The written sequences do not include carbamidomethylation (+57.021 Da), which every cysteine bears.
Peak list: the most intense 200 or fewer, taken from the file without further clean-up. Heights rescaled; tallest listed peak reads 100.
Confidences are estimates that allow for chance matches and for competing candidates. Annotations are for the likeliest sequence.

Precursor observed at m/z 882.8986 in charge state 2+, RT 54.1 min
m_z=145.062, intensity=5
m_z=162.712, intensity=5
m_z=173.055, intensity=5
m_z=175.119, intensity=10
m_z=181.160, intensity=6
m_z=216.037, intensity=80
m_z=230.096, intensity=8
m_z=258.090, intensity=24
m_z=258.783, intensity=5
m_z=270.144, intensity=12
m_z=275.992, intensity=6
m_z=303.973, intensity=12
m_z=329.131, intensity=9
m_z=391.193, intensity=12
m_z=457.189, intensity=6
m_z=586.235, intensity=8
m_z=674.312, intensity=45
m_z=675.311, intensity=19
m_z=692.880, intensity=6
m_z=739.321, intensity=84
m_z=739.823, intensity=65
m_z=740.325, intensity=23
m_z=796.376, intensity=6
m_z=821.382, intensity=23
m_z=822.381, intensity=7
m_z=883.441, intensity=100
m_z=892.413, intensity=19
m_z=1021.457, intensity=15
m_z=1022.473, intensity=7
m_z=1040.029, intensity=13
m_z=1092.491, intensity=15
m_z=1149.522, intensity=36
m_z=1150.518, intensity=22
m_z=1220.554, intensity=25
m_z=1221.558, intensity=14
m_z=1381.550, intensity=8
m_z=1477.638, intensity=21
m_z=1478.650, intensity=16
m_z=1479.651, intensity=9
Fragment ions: 175.119 y1 +R, 391.193 y3 +SE, 674.312 y6 +PAD, 821.382 y7 +F, 892.413 y8 +A, 1021.457 y9 +E, 1092.491 y10 +A, 1149.522 y11 +G, 1220.554 y12 +A, 1477.638 y14 +PC, 739.321 y14++, 270.144 b3-H2O, 230.096 int PC-CO, 258.090 int PC, 457.189 int PCAGA, 675.311 y6 13C, 739.823 y14++ 13C, 740.325 y14++ 13C2, 822.381 y7 13C, 1150.518 y11 13C, 1221.558 y12 13C, 1478.650 y14 13C, 1479.651 y14 13C2
Peptide: SSLPCAGAEAFPADSER
Chance of being right: 99%
Lower-ranked matches: none
PTMs: only the fixed ones
Precursor mass error: +2.4 ppm
Explained intensity: 65%
Backbone bonds with an ion: 10 of 16
Protein match: Cysteine protease ATG4B (ATG4B, Q6PZ03)
Location: 185-201
Precursor neutral mass: 1763.783 Da
Residues whose order the peaks leave open: S1-L3, P4-C5, P12-D14, S15-E16

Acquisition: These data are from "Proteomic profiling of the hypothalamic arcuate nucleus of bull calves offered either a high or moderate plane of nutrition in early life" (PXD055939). The biological material was derived from Bos taurus. Sample conditions: material: hypothalamic arcuate nucleus. The peptides result from digestion with trypsin. The instrument was Q Exactive HF, and the fragmentation method was HCD.